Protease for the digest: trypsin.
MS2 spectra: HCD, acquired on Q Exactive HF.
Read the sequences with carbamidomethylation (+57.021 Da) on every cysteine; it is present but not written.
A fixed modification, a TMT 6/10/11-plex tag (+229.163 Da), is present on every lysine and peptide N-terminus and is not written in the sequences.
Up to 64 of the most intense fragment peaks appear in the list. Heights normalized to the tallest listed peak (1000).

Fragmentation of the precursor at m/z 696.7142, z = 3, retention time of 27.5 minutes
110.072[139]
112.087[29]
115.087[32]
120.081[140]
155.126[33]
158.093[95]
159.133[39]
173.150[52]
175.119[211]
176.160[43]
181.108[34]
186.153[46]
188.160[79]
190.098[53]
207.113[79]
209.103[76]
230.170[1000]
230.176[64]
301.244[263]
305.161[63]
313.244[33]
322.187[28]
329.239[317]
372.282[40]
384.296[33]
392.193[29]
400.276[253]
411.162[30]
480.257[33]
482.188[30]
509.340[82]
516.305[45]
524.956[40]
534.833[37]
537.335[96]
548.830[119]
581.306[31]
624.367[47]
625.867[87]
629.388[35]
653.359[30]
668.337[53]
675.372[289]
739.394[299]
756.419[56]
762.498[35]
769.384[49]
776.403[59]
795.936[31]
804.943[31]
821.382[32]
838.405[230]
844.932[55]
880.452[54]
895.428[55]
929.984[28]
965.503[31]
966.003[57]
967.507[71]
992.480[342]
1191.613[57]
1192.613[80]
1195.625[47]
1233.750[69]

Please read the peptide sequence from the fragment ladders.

At charge 3+, a precursor m/z of 696.7142 gives a neutral mass of 2087.121 Da.

y series from the C-terminal end, starting value H2O + H+ (19.018):
y1 175.119: +156.101 = R
y2 322.187: +147.068 = F
y4 480.257: +158.070 = a gap that fits A + S, or G + T (order open)
y5 581.306: +101.049 = T
y6 668.337: +87.031 = S
y7 769.384: +101.047 = T
y8 838.405: +69.021 = S(-18.01)
y9 895.428: +57.023 = G
y10 992.480: +97.052 = P
Taking the last y ion from MH+ leaves 1095.65 = a gap of unknown composition

The b ladder begins at 1.007 (a proton) and is read from the N-terminus:
b1 329.239: +328.232 = V with the terminal +229.16
b2 400.276: +71.037 = A
b3 537.335: +137.059 = H
b4 624.367: +87.032 = S
b5 739.394: +115.027 = D

The complement of y 992.480 lies 357.26 from b 739.394: K(+229.16)

That gives VAHSDKPGS[Dehydrated]TST<158.070>FR; these steps do not settle the rest.

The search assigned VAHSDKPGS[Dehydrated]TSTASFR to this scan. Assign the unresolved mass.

158.070 Da is AS, whose residues add up to 158.069.
Peptide mass: 2087.117 Da (calculated).

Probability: 0.90
Labelled peaks: 110.072 [imm(H)] | 112.087 [imm(R-NH3)] | 120.081 [imm(F)] | 158.093 [y(1)-NH3] | 175.119 [y(1)] | 181.108 [int(AH-CO)] | 209.103 [int(AH)] | 230.170 [cleaved tag] | 301.244 [a(1)] | 305.161 [y(2)-NH3] | 322.187 [y(2)] | 329.239 [b(1)] | 372.282 [a(2)] | 392.193 [y(3)-NH3] | 400.276 [b(2)] | 411.162 [int(AHSD)] | 480.257 [y(4)] | 509.340 [a(3)] | 537.335 [b(3)] | 548.830 [b(6)++] | 581.306 [y(5)] | 624.367 [b(4)] | 625.867 [b(8)++] | 668.337 [y(6)] | 675.372 [y(11)++] | 739.394 [b(5)] | 769.384 [y(7)] | 776.403 [y(13)++] | 795.936 [b(12)-H2O++] | 804.943 [b(12)++] | 821.382 [y(8)-NH3] | 838.405 [y(8)] | 844.932 [y(14)++] | 880.452 [y(15)++] | 895.428 [y(9)] | 992.480 [y(10)]